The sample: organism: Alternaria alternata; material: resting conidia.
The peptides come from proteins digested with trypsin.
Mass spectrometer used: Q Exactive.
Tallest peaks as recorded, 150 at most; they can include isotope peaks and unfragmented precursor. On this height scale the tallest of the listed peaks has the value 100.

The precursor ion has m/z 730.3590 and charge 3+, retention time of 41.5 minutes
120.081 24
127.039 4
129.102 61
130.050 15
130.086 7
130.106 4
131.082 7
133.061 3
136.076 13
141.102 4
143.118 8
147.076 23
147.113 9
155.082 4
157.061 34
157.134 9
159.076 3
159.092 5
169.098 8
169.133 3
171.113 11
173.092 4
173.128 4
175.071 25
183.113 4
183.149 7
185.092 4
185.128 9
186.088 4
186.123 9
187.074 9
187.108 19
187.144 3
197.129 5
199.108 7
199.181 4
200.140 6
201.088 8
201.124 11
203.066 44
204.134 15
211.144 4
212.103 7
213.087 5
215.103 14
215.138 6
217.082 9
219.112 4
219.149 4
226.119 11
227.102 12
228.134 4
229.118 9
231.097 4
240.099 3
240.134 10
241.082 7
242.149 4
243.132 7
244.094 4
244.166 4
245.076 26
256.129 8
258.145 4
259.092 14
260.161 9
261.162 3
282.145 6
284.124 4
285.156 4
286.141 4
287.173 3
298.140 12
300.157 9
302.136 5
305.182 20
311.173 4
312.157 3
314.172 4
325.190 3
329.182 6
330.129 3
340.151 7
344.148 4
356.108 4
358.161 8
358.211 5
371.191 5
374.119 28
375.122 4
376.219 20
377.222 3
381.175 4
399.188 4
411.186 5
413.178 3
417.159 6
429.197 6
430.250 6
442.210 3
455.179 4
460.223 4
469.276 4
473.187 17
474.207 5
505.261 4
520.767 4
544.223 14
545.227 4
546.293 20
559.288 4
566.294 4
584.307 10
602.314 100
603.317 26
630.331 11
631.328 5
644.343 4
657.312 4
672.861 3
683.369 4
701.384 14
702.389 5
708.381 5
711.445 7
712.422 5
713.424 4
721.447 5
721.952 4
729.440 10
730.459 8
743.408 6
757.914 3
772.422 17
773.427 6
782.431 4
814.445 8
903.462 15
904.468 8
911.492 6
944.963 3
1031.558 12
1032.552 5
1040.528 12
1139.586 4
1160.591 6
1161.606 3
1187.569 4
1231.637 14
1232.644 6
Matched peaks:
129.102 → y1-18
130.086 → y1-17
130.106 → y1-18 13C
147.113 → y1
175.071 → a2
186.123 → y2-18
187.108 → y2-17
203.066 → b2
204.134 → y2
282.145 → int(EVA-18)
284.124 → b3-18
287.173 → y3-18
298.140 → int(PEA)
300.157 → int(EVA)
302.136 → b3
305.182 → y3
311.173 → int(AEK-18)
314.172 → int(IAE)
329.182 → int(AEK)
330.129 → int(DVD)
340.151 → int(EEV-18)
344.148 → int(VDE)
356.108 → int(DEE-18)
358.161 → int(EEV)
358.211 → y4-18
374.119 → int(DEE)
375.122 → int(DEE) 13C
376.219 → y4
377.222 → y4 13C
399.188 → int(PEAT)
417.159 → b4
429.197 → int(EEVA)
430.250 → int(KMAV)
460.223 → int(AEKM)
473.187 → int(VDEE)
505.261 → y5
584.307 → y6-18
602.314 → y6
603.317 → y6 13C
672.861 → y13^2
683.369 → y7-18
701.384 → y7
702.389 → y7 13C
708.381 → y14^2
757.914 → y15^2
772.422 → y8
773.427 → y8 13C
903.462 → y9
904.468 → y9 13C
1031.558 → y10
1160.591 → y11
1231.637 → y12
1232.644 → y12 13C
Peptide matches:
1. SDVDEEVAIAEKMAVPEATGK | 99%
Modified residues: none | Formula: C92H153N23O36S | Theoretical neutral mass: 2188.0569 Da | Error: -0.8 ppm | Matched intensity: 49% | Cleavages seen: 18 of 20 | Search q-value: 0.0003 | Neutral mass: 2188.055 Da | Residues the ladder does not order: S1-D2